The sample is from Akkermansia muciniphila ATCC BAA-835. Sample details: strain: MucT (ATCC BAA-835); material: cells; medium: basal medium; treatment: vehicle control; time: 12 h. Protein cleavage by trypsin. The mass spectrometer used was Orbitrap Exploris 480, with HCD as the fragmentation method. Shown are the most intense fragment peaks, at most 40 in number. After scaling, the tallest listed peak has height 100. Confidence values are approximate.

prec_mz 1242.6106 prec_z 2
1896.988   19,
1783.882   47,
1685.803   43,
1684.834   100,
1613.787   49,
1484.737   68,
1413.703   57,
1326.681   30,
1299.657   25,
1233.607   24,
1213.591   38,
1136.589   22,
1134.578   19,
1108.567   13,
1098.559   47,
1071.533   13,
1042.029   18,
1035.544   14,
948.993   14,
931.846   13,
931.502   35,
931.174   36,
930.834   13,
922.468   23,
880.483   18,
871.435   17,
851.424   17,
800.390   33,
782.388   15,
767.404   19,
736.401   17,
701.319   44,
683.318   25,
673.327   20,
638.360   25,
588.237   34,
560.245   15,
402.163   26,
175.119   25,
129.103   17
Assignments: 175.119 (y1), 402.163 (b4), 560.245 (a5), 588.237 (b5), 638.360 (y5), 673.327 (a6), 683.318 (b6-H2O), 701.319 (b6), 767.404 (y6), 782.388 (b7-H2O), 800.390 (b7), 871.435 (b8), 880.483 (y7), 948.993 (y17²⁺), 1042.029 (y18²⁺), 1098.559 (y9), 1134.578 (y20²⁺), 1213.591 (y10), 1233.607 (parent-H2O²⁺), 1326.681 (y11), 1413.703 (y12), 1484.737 (y13), 1613.787 (y14), 1684.834 (y15), 1783.882 (y16), 1896.988 (y17)
Proposed peptide: TDGQWLVAEASLDSMLEAYTKR [99%]
Modified residues: none
Molecular formula: C108H170N28O37S
Theoretical neutral mass: 2483.2002 Da
Error: +2.6 ppm
Share of listed intensity explained: 74%
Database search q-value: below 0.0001
From protein: OmpA/MotB domain protein (Amuc_0682, B2UPY4)
Protein's organism: Akkermansia muciniphila